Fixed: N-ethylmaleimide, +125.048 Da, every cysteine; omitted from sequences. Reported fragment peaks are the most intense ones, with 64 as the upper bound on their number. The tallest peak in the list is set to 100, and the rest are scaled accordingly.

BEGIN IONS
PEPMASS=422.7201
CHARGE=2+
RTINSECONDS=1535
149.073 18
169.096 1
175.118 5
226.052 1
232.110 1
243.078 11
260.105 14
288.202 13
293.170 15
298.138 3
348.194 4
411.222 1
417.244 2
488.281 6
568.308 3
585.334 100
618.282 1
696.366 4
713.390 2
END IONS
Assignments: 175.118: y1 +R; 288.202: y2 +I; 417.244: y3 +E; 488.281: y4 +A; 585.334: y5 +P; 293.170: y5++; 713.390: y6 +Q; 260.105: b2 +MQ; 568.308: y5-NH3; 696.366: y6-NH3; 348.194: y6-H2O++; 243.078: b2-NH3; 232.110: a2; 169.096: PA internal; 298.138: PAE internal; 411.222: PAEI internal
Best candidate: MQPAEIR - high, 99%
Formula: C35H61N11O11S; Monoisotopic mass: 843.4273 Da; Precursor mass error: -1.9 ppm; Share of listed intensity explained: 90%; Bond coverage: 6 of 6; Observed mass: 843.426 Da; Stretches of unproven order: none

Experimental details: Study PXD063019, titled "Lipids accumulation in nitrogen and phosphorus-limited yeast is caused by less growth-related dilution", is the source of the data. Organisms in this study: Yarrowia lipolytica and Rhodotorula toruloides. Experimental condition: strain: IFO0880; material: cells; method: label-free data-dependent acquisition, Orbitrap Fusion Lumos. Digestion enzyme: trypsin. Fragmentation technique: HCD.